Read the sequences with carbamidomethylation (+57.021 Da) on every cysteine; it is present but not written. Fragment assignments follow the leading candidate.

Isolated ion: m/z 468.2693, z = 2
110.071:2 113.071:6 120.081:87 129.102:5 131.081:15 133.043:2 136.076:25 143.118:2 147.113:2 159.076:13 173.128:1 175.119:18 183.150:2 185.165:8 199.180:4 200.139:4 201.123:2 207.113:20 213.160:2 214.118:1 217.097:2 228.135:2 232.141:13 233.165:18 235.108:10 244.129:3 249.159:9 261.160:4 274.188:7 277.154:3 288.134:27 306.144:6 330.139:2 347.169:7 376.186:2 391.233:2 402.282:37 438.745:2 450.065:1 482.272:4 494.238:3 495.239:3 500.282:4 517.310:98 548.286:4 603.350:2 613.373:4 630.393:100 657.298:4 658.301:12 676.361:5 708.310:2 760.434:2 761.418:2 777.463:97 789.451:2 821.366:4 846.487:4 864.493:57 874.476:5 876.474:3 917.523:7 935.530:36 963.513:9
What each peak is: 175.119 = y1+, 274.188 = y2+, 402.282 = y3+, 517.310 = y4+, 630.393 = y5+, 777.463 = y6+, 159.076 = b2+, 306.144 = b3+, 761.418 = b7+, 500.282 = y4-NH3+, 613.373 = y5-NH3+, 760.434 = y6-NH3+, 288.134 = b3-H2O+, 131.081 = a2+, 935.530 = parent+, 233.165 = internal-FL-CO, 244.129 = internal-DK, 261.160 = internal-FL, 376.186 = internal-FLD, 120.081 = imm F
What it could be:
  TGFLDKVR, 75%
Neutral mass: 934.524 Da

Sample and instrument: The proteins had been digested by trypsin. These are deconvoluted peaks, so an ion of higher charge, the precursor included, can appear at its 1+ m/z.